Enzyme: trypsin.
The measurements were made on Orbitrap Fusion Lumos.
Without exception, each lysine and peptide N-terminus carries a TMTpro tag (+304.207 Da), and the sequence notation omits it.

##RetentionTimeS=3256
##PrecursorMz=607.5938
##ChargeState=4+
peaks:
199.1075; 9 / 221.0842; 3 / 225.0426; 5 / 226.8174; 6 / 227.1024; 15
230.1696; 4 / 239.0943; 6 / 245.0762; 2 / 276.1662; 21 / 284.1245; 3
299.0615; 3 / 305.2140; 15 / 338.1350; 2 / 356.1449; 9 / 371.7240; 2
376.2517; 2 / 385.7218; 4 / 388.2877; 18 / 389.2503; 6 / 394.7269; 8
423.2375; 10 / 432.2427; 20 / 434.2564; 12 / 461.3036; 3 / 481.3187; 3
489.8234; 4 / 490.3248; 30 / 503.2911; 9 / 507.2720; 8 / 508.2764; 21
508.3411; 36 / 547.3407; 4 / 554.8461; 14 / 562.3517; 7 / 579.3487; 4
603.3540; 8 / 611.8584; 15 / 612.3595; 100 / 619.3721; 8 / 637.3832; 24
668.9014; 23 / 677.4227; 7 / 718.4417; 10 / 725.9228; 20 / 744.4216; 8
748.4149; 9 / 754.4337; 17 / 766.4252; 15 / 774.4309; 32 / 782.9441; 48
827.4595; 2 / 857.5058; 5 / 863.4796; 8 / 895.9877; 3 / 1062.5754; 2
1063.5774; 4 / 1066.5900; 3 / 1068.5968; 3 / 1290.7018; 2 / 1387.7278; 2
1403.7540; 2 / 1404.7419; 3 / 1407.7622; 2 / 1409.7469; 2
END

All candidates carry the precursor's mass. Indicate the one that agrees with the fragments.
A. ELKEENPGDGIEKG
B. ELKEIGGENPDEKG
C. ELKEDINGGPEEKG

C, ELKEDINGGPEEKG. A count of matched b and y ions gives 8 for A, 7 for B and 15 for C.

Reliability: 0.99
Annotated peaks: 612.36 (b5++), 782.94 (b9++), 508.34 (y2+), 774.43 (b9-NH3++), 490.32 (b3++), 637.38 (y3+), 668.90 (b6++), 725.92 (b7++), 432.24 (y5++), 754.43 (b8++), 305.21 (tag ion), 227.10 (int. PE), 766.43 (y4+), 554.85 (b4++), 434.26 (b1+), 423.24 (y5-H2O++), 748.41 (y4-H2O+), 199.11 (int. PE-CO), 356.14 (int. PEE), 863.48 (y5+), 603.35 (b5-H2O++), 619.37 (y3-H2O+), 562.35 (int. KE), 547.34 (b2+), 481.32 (b3-H2O++), 284.12 (int. GPE), 895.99 (b11++), 338.14 (int. PEE-H2O), 245.08 (int. ED)